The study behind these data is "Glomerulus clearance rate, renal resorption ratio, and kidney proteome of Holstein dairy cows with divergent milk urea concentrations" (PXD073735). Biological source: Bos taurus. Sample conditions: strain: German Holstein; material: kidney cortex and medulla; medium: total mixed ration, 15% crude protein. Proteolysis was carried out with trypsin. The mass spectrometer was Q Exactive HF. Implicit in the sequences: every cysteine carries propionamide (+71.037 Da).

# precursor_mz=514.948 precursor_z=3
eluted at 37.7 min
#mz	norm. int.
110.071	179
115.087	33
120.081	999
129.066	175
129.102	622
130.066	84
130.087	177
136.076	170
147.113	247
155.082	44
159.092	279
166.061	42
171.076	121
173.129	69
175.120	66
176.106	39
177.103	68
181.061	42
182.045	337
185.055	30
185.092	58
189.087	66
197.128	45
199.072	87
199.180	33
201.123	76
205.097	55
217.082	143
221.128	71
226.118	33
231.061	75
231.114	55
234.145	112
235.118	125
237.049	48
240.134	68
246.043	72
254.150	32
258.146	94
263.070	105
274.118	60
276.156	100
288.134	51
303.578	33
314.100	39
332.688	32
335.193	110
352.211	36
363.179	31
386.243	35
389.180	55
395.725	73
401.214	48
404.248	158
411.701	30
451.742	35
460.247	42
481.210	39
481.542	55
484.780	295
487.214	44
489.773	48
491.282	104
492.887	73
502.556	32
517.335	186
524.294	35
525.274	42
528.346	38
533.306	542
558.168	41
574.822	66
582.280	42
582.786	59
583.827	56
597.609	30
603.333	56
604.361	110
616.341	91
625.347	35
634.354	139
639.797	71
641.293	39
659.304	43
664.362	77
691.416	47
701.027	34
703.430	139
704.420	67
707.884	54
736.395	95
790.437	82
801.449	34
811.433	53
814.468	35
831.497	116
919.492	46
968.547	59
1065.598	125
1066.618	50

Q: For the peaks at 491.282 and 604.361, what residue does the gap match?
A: Gap of 113.079 observed, consistent with residue mass 113.084 for leucine or isoleucine (L/I).

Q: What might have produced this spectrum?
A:
  AGFTTPHQVLGVTSK (99%)

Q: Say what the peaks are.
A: 120.08 immonium F, 129.10 y1-H2O, 533.31 y10++, 484.78 y9++, 159.09 y3-H2O++, 147.11 y1, 110.07 immonium H, 130.09 y1-NH3, 129.07 b2, 634.35 y12++, 703.43 y7, 1065.60 y10, 235.12 int. PH, 171.08 int. TS-H2O, 831.50 y8, 234.15 y2, 604.36 y6, 335.19 y3, 491.28 y5, 736.40 y14++, 258.15 int. GVT, 201.12 int. VT, 173.13 int. VT-CO, 177.10 int. GF-CO, 240.13 int. GVT-H2O, 574.82 y11-H2O++, 189.09 int. TS, 968.55 y9, 583.83 y11++, 205.10 int. GF, 707.88 y13++, 625.35 y12-H2O++, 814.47 y8-NH3, 524.29 y10-H2O++, 363.18 int. PHQ, 411.70 b8-H2O++

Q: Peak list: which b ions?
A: b2.

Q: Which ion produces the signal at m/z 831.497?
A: Ion y8 is the peak at m/z 831.497: the last 8 residues (QVLGVTSK), charge 1+.

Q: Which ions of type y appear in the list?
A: y1, y2, y3, y5, y6, y7, y8, y9, y10, y11, y12, y13 and y14.